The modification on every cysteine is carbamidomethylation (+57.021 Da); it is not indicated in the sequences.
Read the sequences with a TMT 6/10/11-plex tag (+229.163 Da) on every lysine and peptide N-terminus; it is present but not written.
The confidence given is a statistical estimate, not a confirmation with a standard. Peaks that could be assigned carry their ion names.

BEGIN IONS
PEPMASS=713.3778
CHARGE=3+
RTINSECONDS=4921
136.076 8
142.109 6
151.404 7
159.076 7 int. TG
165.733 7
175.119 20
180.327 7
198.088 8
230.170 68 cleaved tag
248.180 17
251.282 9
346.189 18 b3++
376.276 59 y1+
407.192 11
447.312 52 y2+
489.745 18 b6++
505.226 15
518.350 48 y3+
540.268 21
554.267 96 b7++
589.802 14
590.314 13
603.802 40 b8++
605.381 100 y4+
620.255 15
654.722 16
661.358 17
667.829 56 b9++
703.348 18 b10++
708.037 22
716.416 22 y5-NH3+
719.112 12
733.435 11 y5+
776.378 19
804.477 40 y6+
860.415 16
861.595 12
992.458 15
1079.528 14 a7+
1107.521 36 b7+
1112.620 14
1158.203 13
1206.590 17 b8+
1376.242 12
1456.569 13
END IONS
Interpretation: SRW[+31.9898]ETGEVQAQSAAK
Conf.: fairly confident, 85%
Other possibilities: none close
Modified residues: dioxidation on W3; Share of listed intensity explained: 67%; Bonds covered: 10 of 14; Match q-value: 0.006; Source protein: Lymphocyte-specific protein 1 (LSP1, P33241); Location: 265-279; Taxon: Homo sapiens; Order not shown by the fragments: S1-W3, E4-G6

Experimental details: Origin (species): Homo sapiens. Experimental condition: material: lung tissue; clinical group: never-smoker lung adenocarcinoma without EGFR or ALK alteration; extract: tryptic peptides, high-pH reversed-phase fraction, global proteome; fraction: 5. The peptides come from proteins digested with trypsin. Acquired on Q Exactive with HCD.